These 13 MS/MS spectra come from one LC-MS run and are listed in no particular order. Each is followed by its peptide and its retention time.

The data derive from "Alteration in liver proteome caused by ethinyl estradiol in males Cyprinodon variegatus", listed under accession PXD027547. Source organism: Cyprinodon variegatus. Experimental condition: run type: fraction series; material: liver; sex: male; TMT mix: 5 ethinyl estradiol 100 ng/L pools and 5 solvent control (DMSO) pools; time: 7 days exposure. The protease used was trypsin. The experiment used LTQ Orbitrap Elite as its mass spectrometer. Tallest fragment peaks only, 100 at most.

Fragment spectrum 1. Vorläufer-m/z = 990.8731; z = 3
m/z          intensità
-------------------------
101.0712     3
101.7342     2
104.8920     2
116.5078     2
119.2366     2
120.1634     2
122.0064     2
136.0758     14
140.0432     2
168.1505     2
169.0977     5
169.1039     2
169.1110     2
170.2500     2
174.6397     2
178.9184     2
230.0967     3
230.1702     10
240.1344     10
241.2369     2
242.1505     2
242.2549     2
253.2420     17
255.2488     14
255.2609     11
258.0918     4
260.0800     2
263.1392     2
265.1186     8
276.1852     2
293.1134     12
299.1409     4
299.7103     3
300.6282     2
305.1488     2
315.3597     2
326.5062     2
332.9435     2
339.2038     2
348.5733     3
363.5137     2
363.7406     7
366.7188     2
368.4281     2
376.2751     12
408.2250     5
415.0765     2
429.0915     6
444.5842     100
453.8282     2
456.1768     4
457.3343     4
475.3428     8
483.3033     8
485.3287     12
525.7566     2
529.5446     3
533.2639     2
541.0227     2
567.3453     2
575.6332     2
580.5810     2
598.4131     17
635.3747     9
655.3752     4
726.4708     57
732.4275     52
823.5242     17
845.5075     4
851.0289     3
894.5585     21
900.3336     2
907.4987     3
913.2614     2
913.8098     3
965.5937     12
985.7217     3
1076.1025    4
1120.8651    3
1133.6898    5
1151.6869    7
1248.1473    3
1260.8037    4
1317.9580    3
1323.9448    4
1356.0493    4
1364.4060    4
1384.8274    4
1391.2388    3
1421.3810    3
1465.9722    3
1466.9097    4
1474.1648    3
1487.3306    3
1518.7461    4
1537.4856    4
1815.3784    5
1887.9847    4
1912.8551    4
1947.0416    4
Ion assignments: immonium Q at 101.07, immonium Y at 136.08, tag ion at 230.17, int(PAA) at 240.13, int(AAV) at 242.15, int(LQP) at 339.20, y4^2+ at 366.72, y1 at 376.28, int(YEY) at 456.18, a3 at 457.33, y2 at 475.34, b3 at 485.33, b4 at 598.41, y3 at 635.37, b5 at 726.47, y4 at 732.43, b6 at 823.52, y5 at 845.51, b7 at 894.56, b8 at 965.59, b10-H2O at 1133.69, b10 at 1151.69
Best hit: [TMT6plex]-VGVLQPAAVSVYEYYEQIPC[Carbamidomethyl]VK[TMT6plex] (secure, 99%)
tR = 181.0 min

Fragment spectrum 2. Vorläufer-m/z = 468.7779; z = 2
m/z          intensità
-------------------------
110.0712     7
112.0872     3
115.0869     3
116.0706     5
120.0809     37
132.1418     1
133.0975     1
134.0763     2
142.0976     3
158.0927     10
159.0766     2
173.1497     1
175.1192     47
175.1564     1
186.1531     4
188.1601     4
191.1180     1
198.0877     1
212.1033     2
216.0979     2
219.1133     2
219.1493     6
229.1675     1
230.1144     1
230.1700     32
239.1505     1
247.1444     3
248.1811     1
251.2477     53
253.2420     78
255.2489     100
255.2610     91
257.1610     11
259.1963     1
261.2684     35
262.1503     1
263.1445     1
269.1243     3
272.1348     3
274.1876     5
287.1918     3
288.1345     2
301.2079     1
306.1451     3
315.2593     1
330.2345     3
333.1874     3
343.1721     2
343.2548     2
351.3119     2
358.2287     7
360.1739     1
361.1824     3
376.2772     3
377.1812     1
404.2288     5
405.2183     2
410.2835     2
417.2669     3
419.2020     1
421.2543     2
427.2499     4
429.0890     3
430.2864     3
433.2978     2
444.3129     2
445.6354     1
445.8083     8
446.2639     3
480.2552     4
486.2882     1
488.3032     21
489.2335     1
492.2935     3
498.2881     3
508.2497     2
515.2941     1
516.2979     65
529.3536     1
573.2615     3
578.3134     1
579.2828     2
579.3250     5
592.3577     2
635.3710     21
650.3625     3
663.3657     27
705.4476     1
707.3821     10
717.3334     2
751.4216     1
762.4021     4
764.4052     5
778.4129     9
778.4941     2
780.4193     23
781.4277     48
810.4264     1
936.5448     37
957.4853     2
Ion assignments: immonium R-NH3 at 112.09, immonium F at 120.08, y1-NH3 at 158.09, y1 at 175.12, int(ASA-H2O) at 212.10, int(ASA) at 230.11, tag ion at 230.17, y2-NH3 at 257.16, a1 at 259.20, y2 at 274.19, b1 at 287.19, int(SAF-H2O) at 288.13, int(SAF) at 306.15, a2 at 330.23, b2 at 358.23, int(ASAF) at 377.18, y3-NH3 at 404.23, a3 at 417.27, y3 at 421.25, b3-H2O at 427.25, a4 at 488.30, y4 at 492.29, b4-H2O at 498.29, b4 at 516.30, y5 at 579.33, a5 at 635.37, y6 at 650.36, b5 at 663.37, precursor at 936.54
Best hit: [TMT6plex]-GASAFVR (secure, 99%)
tR = 61.2 min

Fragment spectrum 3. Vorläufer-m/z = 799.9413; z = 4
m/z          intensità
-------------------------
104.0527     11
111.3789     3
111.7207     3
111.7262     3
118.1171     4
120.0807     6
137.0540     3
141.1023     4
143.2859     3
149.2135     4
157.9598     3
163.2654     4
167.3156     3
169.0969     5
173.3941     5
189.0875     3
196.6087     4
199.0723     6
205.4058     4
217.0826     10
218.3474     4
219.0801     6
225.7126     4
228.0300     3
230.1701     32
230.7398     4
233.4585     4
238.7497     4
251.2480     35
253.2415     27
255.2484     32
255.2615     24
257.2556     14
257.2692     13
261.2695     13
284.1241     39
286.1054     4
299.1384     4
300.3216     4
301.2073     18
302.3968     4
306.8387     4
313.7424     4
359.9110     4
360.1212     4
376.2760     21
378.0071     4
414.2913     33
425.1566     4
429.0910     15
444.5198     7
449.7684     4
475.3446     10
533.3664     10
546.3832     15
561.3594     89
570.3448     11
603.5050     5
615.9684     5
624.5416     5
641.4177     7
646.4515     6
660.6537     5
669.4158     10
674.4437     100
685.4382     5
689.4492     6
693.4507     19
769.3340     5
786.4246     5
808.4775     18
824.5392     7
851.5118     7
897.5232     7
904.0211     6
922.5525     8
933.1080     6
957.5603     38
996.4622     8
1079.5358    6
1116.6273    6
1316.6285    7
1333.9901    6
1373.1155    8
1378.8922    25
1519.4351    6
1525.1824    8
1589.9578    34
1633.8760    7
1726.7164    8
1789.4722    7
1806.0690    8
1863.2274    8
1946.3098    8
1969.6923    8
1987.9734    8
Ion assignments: immonium M at 104.05, immonium F at 120.08, int(PA-CO) at 141.10, int(PA) at 169.10, int(SE-CO) at 189.09, int(SE-H2O) at 199.07, int(SE) at 217.08, int(MS) at 219.08, tag ion at 230.17, int(PAD) at 284.12, b1 at 301.21, y1 at 376.28, b2 at 414.29, y2 at 475.34, a3 at 533.37, y3 at 546.38, b3 at 561.36, int(PDK[TMT6plex]) at 570.34, a4 at 646.45, int(PDK[TMT6plex]V) at 669.42, b4 at 674.44, y8^2+ at 689.45, y4 at 693.45, y5 at 808.48, int(PDK[TMT6plex]VID) at 897.52, b7 at 957.56, y10 at 1589.96
Best hit: [TMT6plex]-ALFIPADMSSESEPDK[TMT6plex]VIDFAVK[TMT6plex] (secure, 99%)
tR = 169.6 min

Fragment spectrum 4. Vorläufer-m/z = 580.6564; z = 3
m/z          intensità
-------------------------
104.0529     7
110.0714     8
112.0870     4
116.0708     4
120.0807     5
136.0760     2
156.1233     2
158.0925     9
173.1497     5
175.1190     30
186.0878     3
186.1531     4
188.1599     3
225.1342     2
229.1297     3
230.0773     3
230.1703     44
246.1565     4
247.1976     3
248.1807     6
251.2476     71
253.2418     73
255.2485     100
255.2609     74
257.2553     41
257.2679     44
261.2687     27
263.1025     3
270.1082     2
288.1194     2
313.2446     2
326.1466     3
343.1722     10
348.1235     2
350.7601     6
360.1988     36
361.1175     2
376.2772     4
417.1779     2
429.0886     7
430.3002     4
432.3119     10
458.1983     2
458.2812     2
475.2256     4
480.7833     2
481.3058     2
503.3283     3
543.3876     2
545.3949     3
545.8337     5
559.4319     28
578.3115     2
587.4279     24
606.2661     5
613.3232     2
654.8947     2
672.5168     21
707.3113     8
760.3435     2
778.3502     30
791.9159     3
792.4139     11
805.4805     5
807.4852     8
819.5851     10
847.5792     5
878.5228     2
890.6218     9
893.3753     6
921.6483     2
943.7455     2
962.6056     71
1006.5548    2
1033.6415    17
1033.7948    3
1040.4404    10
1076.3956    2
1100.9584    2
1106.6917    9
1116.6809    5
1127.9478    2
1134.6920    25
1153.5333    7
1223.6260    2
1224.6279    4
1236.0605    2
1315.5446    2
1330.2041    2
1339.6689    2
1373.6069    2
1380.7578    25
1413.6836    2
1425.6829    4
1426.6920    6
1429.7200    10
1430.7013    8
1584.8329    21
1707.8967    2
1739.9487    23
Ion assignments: immonium M at 104.05, immonium R-NH3 at 112.09, immonium F at 120.08, y1-NH3 at 158.09, y1 at 175.12, y2-NH3 at 229.13, tag ion at 230.17, y2 at 246.16, int(DAT-H2O) at 270.11, int(DAT) at 288.12, y3-NH3 at 343.17, int(TMD) at 348.12, b2^2+ at 350.76, y3 at 360.20, int(MDN) at 361.12, y4-NH3 at 458.20, y4 at 475.23, a1 at 559.43, b1 at 587.43, y5 at 606.27, a2 at 672.52, y6 at 707.31, y7-H2O at 760.34, y7 at 778.35, a3 at 819.59, b3 at 847.58, y8 at 893.38, b4 at 962.61, b5 at 1033.64, y9 at 1040.44, a6 at 1106.69, b6-H2O at 1116.68, b6 at 1134.69, y10 at 1153.53, b8 at 1380.76, precursor at 1739.95
Best hit: [TMT6plex]-K[TMT6plex]IFDATMDNAR (secure, 99%)
tR = 93.6 min

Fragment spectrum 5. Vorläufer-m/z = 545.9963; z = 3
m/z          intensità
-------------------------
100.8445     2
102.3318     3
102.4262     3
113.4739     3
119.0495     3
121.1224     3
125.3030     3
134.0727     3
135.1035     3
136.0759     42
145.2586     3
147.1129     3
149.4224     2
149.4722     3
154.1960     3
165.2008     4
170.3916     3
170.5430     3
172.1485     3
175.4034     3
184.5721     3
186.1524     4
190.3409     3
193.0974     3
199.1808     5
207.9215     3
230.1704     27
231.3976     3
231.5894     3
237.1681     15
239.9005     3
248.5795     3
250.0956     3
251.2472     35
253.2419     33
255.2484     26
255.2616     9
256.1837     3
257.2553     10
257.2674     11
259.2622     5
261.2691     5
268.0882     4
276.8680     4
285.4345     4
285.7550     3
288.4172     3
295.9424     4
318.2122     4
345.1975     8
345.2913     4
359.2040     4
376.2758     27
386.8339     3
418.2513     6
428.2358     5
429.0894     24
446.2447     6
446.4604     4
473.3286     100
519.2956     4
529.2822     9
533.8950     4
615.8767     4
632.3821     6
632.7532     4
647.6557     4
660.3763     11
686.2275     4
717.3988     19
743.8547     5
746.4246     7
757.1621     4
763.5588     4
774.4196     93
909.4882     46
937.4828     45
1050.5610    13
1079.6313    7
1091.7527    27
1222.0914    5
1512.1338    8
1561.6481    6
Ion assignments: immonium Y at 136.08, tag ion at 230.17, y2^2+ at 237.17, b1 at 345.20, y1 at 376.28, a2 at 418.25, b2-H2O at 428.24, b2 at 446.24, y2 at 473.33, a3 at 519.30, b3-H2O at 529.28, a4 at 632.38, b4 at 660.38, b5 at 717.40, a6 at 746.42, b6 at 774.42, a7 at 909.49, b7 at 937.48, b8 at 1050.56
Best hit: [TMT6plex]-DTTLGGYLIPK[TMT6plex] (secure, 99%)
tR = 132.4 min

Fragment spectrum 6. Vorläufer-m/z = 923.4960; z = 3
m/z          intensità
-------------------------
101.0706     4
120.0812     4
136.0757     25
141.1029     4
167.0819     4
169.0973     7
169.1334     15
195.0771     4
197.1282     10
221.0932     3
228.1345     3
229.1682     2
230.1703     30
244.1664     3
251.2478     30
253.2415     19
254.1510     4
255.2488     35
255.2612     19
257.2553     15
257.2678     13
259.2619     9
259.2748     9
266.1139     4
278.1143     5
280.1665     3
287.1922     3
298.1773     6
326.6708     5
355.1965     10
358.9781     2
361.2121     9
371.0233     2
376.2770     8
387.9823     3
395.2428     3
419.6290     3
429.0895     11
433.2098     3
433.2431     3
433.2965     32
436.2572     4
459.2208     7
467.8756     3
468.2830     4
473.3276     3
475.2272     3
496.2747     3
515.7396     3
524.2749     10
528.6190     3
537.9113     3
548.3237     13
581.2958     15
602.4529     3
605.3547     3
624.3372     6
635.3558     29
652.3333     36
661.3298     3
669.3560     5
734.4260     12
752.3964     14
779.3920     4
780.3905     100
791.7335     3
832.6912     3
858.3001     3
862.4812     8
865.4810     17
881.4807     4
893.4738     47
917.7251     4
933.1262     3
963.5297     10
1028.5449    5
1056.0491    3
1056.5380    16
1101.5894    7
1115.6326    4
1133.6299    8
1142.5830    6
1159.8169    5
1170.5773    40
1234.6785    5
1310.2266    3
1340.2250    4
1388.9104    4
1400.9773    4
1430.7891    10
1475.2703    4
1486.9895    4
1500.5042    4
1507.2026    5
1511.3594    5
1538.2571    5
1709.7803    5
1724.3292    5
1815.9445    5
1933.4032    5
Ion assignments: immonium Q at 101.07, immonium Y at 136.08, int(PA-CO) at 141.10, int(PA) at 169.10, int(PV-CO) at 169.13, int(PV) at 197.13, int(YG) at 221.09, int(QV) at 228.13, tag ion at 230.17, int(YN) at 278.11, int(PVT-H2O) at 280.17, int(PVT) at 298.18, int(PVTG) at 355.20, b1 at 361.21, y1 at 376.28, y2 at 433.30, int(PVTGL) at 468.28, a2 at 496.27, b2 at 524.27, y3 at 548.32, b3 at 581.30, a4 at 624.34, y4 at 635.36, b4 at 652.33, y5 at 734.43, a5 at 752.40, b5 at 780.39, y6 at 862.48, a6 at 865.48, b6 at 893.47, y7 at 963.53, a7 at 1028.54, b7 at 1056.54, y9-H2O at 1115.63, y9 at 1133.63, a8 at 1142.58, b8 at 1170.58, y10 at 1234.68, y12 at 1430.79
Best hit: [TMT6plex]-MYGAQIYNPAPVTGLTQVSDGK[TMT6plex] (secure, 99%)
tR = 142.5 min

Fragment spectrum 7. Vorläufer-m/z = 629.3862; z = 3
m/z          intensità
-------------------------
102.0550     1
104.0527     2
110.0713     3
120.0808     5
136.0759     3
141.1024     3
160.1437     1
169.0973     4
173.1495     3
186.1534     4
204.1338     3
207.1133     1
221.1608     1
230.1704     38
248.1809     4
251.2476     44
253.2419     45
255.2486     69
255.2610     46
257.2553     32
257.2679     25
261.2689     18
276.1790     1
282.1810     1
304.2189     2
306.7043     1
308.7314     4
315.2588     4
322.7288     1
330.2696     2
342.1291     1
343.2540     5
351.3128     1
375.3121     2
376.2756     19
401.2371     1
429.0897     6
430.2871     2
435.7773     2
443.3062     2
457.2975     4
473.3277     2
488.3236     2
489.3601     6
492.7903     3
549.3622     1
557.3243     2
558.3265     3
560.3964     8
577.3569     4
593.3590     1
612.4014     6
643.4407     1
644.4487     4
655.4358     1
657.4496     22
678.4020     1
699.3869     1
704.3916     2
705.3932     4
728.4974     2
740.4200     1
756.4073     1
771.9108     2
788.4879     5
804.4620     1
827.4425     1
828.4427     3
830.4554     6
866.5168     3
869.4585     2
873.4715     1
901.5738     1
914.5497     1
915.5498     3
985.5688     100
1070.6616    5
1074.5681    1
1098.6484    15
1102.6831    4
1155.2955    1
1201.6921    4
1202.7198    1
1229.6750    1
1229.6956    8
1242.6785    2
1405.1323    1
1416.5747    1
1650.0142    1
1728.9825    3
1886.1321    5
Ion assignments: immonium E at 102.06, immonium M at 104.05, tag ion at 230.17, int(PAI) at 282.18, b2^2+ at 322.73, int(PED) at 342.13, y1 at 376.28, b4^2+ at 435.78, y2 at 489.36, y3 at 560.40, b2 at 644.45, y4 at 657.45, int(K[TMT6plex]PED) at 699.39, y5 at 788.49, y6 at 901.57, b5 at 985.57, a6 at 1070.66, b6 at 1098.65, b7 at 1229.70, precursor at 1886.13
Best hit: [TMT6plex]-GK[TMT6plex]PEDIMPAIK[TMT6plex] (secure, 99%)
tR = 103.8 min

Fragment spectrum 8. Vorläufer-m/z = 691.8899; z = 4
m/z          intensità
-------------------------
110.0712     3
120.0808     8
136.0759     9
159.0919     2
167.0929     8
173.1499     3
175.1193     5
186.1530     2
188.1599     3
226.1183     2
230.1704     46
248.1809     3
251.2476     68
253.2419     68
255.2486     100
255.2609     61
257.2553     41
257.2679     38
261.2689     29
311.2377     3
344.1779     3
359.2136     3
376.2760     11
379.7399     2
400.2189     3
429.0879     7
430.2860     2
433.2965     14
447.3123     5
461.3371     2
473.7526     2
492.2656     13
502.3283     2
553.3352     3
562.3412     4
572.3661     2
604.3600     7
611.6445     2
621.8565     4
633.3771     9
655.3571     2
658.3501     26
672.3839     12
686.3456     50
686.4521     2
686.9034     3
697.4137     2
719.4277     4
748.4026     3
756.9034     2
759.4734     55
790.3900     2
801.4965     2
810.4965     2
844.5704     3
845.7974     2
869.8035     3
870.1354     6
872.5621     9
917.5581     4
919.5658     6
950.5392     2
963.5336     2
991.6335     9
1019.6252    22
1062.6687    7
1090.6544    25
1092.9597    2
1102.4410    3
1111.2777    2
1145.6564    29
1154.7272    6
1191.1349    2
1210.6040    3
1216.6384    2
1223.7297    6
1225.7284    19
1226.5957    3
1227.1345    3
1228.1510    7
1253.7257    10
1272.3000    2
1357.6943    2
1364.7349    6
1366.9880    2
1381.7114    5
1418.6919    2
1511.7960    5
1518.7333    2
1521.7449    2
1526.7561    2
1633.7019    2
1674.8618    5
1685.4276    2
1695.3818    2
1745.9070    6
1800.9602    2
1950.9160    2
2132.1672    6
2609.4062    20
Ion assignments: immonium F at 120.08, immonium Y at 136.08, tag ion at 230.17, y1 at 376.28, y2 at 433.30, y6^2+ at 553.34, y3 at 562.34, y4 at 633.38, y5 at 748.40, b3 at 759.47, b4 at 872.56, a5 at 991.63, b5 at 1019.63, a6 at 1062.67, b6 at 1090.65, a7 at 1225.73, b7 at 1253.73, y9 at 1364.73, y10 at 1511.80, y11 at 1674.86, y12 at 1745.91, b13 at 2132.17
Best hit: [TMT6plex]-GK[TMT6plex]DIFAYFSGDK[TMT6plex]DAEGK[TMT6plex] (secure, 99%)
tR = 127.7 min

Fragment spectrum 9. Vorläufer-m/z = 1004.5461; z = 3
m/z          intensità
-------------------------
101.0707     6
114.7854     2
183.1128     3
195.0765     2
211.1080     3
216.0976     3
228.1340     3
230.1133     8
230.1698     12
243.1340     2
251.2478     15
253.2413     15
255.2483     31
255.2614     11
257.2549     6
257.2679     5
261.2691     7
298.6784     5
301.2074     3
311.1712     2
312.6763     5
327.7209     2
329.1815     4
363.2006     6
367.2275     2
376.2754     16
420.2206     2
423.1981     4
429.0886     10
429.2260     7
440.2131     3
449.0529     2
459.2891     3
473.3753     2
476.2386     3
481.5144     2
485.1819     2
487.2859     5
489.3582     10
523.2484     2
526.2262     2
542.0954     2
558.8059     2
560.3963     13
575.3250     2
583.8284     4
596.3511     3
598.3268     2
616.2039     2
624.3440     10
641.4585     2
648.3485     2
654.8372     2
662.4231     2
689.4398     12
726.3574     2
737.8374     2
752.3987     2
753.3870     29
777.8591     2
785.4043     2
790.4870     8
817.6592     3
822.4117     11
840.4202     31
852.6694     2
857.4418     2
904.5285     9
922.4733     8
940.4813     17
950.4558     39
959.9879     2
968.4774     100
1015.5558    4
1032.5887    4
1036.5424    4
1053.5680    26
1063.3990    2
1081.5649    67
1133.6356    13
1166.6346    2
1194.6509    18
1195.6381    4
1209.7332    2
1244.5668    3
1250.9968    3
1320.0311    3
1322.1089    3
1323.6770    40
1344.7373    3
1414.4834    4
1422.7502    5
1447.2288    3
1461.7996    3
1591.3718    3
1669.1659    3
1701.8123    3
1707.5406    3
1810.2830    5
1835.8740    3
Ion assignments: immonium Q at 101.07, int(SQ) at 216.10, int(VQ) at 228.13, int(QT) at 230.11, tag ion at 230.17, int(IE) at 243.13, b1 at 301.21, int(SQI-H2O) at 311.17, b3^2+ at 312.68, int(SQI) at 329.18, y1 at 376.28, a2 at 459.29, b2 at 487.29, y2 at 489.36, y8-NH3^2+ at 558.81, y3 at 560.40, a3 at 596.35, b3 at 624.34, y4 at 689.44, b4 at 753.39, y5 at 790.49, b5-H2O at 822.41, b5 at 840.42, y6 at 904.53, a6 at 940.48, b6 at 968.48, y7-NH3 at 1015.56, y7 at 1032.59, a7 at 1053.57, b7 at 1081.56, y8 at 1133.64, b8 at 1194.65, b9 at 1323.68, b10 at 1422.75, y11 at 1461.80
Best hit: [TMT6plex]-AWHESQIIEVQTQVTQNTEALK[TMT6plex] (secure, 99%)
tR = 129.6 min

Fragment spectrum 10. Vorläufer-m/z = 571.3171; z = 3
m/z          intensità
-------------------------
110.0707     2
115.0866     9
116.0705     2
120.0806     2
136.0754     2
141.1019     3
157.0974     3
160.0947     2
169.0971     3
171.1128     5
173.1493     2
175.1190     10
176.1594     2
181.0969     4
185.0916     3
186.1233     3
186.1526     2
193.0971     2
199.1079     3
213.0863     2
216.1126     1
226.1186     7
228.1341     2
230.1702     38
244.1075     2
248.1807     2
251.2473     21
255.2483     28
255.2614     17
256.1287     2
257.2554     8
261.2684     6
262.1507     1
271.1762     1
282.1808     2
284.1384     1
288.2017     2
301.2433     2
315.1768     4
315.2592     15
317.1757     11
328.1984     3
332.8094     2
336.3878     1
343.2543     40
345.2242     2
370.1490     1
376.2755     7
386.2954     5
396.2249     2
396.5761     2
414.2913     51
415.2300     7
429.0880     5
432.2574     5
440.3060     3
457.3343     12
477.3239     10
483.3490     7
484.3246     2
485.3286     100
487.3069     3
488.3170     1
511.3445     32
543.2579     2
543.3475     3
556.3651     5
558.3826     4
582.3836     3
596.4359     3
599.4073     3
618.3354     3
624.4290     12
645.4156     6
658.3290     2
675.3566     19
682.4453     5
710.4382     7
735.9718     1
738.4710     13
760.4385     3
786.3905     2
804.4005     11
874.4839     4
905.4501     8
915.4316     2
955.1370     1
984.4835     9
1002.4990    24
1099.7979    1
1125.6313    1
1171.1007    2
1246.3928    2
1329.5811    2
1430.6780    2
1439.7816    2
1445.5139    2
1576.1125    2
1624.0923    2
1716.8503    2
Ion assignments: int(AP-CO) at 141.10, int(AP) at 169.10, int(GL) at 171.11, y1 at 175.12, int(PT-H2O) at 181.10, int(PT) at 199.11, int(GW-CO) at 216.11, int(PQ) at 226.12, tag ion at 230.17, int(GW) at 244.11, y2-NH3 at 271.18, y2 at 288.20, a1 at 315.26, y3-NH3 at 328.20, b1 at 343.25, y3 at 345.22, a2 at 386.30, b2 at 414.29, y4-NH3 at 415.23, y4 at 432.26, a3 at 457.33, b3 at 485.33, b4 at 582.38, y5 at 618.34, y6-NH3 at 658.33, y6 at 675.36, a5 at 682.45, b5 at 710.44, y7-H2O at 786.39, y7 at 804.40, y8 at 905.45, y9-H2O at 984.48, y9 at 1002.50
Best hit: [TMT6plex]-LAAPQPTEGWSGLR (secure, 99%)
tR = 118.0 min

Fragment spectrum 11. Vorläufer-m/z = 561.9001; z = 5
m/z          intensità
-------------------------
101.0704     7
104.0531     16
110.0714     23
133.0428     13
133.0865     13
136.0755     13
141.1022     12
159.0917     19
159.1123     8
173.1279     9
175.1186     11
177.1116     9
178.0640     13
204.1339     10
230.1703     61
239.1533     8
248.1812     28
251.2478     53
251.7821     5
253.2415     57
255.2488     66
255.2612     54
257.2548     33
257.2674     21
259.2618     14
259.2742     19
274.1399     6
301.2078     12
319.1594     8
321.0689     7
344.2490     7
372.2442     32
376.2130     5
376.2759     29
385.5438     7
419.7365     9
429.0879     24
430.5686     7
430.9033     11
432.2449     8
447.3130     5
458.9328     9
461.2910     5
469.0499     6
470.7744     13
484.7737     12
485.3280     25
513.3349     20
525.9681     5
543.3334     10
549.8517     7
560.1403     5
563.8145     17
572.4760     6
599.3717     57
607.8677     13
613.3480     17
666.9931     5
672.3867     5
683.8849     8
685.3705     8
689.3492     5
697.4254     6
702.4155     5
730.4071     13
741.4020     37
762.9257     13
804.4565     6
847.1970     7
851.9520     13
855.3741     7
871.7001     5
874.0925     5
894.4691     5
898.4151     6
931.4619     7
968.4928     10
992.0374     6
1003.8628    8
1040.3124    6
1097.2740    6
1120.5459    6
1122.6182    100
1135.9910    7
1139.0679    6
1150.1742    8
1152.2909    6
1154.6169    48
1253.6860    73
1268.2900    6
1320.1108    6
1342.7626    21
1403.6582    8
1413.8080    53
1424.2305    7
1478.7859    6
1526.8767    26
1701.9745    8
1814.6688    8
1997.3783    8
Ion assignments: immonium Q at 101.07, immonium M at 104.05, immonium H at 110.07, immonium C(cam) at 133.04, tag ion at 230.17, b1 at 301.21, a2 at 344.25, b2 at 372.24, y1 at 376.28, b3 at 485.33, y2 at 513.33, y5^2+ at 549.85, b4 at 599.37, a5 at 702.42, b5 at 730.41, y9-NH3^2+ at 762.93, y11^2+ at 931.46, y7 at 1342.76, y8 at 1413.81
Best hit: [TMT6plex]-AALNMLTC[Carbamidomethyl]C[Carbamidomethyl]QAEDLK[TMT6plex]DHK[TMT6plex] (secure, 99%)
tR = 110.2 min

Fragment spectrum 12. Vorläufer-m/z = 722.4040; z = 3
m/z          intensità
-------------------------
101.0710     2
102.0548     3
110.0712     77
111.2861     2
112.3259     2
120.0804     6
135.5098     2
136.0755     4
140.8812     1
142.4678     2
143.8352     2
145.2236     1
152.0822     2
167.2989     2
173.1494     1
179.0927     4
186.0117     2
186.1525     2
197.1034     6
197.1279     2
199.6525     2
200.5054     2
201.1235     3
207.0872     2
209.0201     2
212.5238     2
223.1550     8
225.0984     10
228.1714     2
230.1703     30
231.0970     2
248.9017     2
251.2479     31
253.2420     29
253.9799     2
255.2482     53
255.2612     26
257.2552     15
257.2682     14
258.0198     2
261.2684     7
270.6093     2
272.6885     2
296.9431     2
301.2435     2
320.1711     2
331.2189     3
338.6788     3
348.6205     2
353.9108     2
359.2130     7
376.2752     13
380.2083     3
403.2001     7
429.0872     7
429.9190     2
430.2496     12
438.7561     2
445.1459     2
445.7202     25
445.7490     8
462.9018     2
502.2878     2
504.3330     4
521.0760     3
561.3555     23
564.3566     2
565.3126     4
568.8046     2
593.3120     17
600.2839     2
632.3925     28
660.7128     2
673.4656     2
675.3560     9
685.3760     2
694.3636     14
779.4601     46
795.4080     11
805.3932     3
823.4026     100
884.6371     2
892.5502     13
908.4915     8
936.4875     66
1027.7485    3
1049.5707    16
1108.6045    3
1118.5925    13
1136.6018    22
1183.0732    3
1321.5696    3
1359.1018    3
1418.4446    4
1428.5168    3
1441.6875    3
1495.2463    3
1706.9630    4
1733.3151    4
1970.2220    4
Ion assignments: immonium Q at 101.07, immonium E at 102.05, immonium H at 110.07, immonium F at 120.08, immonium Y at 136.08, int(SH-CO) at 197.10, int(IS) at 201.12, int(SH-H2O) at 207.09, int(SH) at 225.10, tag ion at 230.17, int(TE) at 231.10, a1 at 331.22, b1 at 359.21, y1 at 376.28, b2 at 430.25, y2 at 504.33, y3 at 561.36, a3 at 565.31, b3 at 593.31, y4 at 632.39, b4 at 694.36, y5 at 779.46, a5 at 795.41, b5-H2O at 805.39, b5 at 823.40, y6 at 892.55, a6 at 908.49, b6 at 936.49, b7 at 1049.57, a8 at 1108.60, b8-H2O at 1118.59, b8 at 1136.60
Best hit: [TMT6plex]-EAYTELISHIFAGQK[TMT6plex] (secure, 99%)
tR = 159.6 min

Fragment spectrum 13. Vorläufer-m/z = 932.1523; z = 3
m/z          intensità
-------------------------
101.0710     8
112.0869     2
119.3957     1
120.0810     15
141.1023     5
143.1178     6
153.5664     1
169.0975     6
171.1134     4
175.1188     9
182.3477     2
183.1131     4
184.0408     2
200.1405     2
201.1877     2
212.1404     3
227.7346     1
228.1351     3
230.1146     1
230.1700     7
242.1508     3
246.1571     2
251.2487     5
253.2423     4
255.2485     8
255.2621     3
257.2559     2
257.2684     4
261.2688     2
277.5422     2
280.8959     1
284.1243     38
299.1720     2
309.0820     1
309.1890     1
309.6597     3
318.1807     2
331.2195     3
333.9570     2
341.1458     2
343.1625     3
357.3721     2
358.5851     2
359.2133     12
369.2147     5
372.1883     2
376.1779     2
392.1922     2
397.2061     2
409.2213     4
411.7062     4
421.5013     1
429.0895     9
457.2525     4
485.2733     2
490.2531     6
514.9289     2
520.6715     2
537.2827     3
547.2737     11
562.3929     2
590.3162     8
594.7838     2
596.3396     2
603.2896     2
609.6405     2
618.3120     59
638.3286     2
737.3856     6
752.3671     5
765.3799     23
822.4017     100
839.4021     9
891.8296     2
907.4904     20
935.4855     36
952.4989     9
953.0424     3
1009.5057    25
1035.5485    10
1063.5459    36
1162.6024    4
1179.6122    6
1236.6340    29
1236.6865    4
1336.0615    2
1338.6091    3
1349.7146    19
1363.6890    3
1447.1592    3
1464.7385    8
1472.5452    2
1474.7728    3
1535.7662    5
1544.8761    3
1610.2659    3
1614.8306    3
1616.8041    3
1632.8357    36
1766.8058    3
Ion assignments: immonium Q at 101.07, immonium R-NH3 at 112.09, immonium F at 120.08, int(PA-CO) at 141.10, int(GL-CO) at 143.12, int(PA) at 169.10, int(GL) at 171.11, y1 at 175.12, int(QV-CO) at 200.14, int(QV) at 228.14, int(TQ) at 230.11, tag ion at 230.17, int(LQ) at 242.15, y2 at 246.16, int(PAD) at 284.12, int(GLQ) at 299.17, int(FGL) at 318.18, a1 at 331.22, int(DLGG) at 343.16, b1 at 359.21, int(GLSN) at 372.19, y3-NH3 at 392.19, int(PADL) at 397.21, y3 at 409.22, b2 at 490.25, y4 at 537.28, b3 at 547.27, y11^2+ at 590.32, b4 at 618.31, y5 at 638.33, a5 at 737.39, y6 at 752.37, b5 at 765.38, b6 at 822.40, y7 at 839.40, a7 at 907.49, b7 at 935.49, y9 at 1009.51, a8 at 1035.55, b8 at 1063.55, b9 at 1162.60, y11 at 1179.61, y12 at 1236.63, y13 at 1349.71, y14 at 1464.74, y15 at 1535.77, y16-H2O at 1614.83, y16 at 1632.84
Best hit: [TMT6plex]-EMGAFGLQVPADLGGLGLSNTQYAR (secure, 99%)
tR = 177.9 min